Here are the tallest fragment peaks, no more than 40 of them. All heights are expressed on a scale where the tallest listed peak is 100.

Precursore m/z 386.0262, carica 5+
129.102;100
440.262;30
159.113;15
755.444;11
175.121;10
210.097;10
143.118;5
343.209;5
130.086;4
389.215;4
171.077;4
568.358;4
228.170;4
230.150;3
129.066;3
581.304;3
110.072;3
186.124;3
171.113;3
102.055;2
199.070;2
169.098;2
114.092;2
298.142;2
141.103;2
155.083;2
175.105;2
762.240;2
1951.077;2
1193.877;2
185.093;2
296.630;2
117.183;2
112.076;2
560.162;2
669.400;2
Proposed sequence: VKTDKVESVGLTTKPPAR
Confidence: fairly high
Calculated monoisotopic mass: 1925.0946 Da | Mass error: +0.0 ppm | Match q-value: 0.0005 | Species: Cupriavidus necator | Residues the ladder does not order: V1-K2, T3-T12, P16-A17
Fragment assignments:
440.26: y(4)
175.12: y(1)
343.21: y(3)
568.36: y(5)
228.17: b(2)
102.06: imm(E)
669.40: y(6)

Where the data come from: Organism(s): Cupriavidus necator H16. Conditions of this sample: strain: Re2058/pCB113 (derived from H16); material: promoter pull-down eluate from crude protein extract; medium: mineral salts medium with canola oil and urea; treatment: promoter DNA pull-down. Protease used: trypsin. The data come from Q Exactive HF. Charge deconvolution was applied to those fragments whose charge was readable.